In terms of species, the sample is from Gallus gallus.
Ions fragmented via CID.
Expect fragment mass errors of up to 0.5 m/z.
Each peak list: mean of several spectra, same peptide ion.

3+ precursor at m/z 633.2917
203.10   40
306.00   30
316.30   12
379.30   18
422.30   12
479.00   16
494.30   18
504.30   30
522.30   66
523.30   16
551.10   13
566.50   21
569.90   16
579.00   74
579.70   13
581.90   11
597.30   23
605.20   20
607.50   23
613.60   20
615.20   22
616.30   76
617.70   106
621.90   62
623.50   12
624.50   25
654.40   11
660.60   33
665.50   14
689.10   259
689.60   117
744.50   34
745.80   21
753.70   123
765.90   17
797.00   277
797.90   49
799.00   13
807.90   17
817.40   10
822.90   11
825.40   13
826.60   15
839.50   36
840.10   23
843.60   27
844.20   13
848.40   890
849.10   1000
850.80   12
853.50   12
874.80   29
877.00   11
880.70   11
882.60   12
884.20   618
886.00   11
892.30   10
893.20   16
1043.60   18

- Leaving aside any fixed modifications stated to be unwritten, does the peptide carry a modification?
  None to report.

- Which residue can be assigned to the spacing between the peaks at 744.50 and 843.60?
  The gap comes to 99.10. The residue that fits is valine (V), residue mass 99.07.

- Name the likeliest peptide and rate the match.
  MACSEGYLSIVIHDTCR
Est. probability: 0.99

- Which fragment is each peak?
  203.10 b2; 306.00 b3; 504.30 b5-18; 579.00 y10^2; 660.60 y11^2; 689.10 y12^2; 744.50 y6; 753.70 y13^2; 797.00 y14^2; 839.50 y15-18^2; 843.60 y7; 848.40 y15^2; 884.20 y16^2

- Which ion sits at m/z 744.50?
  Ion y6 is the peak at m/z 744.50: the last 6 residues (IHDTCR), charge 1+.

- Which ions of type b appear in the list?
  b2 and b3.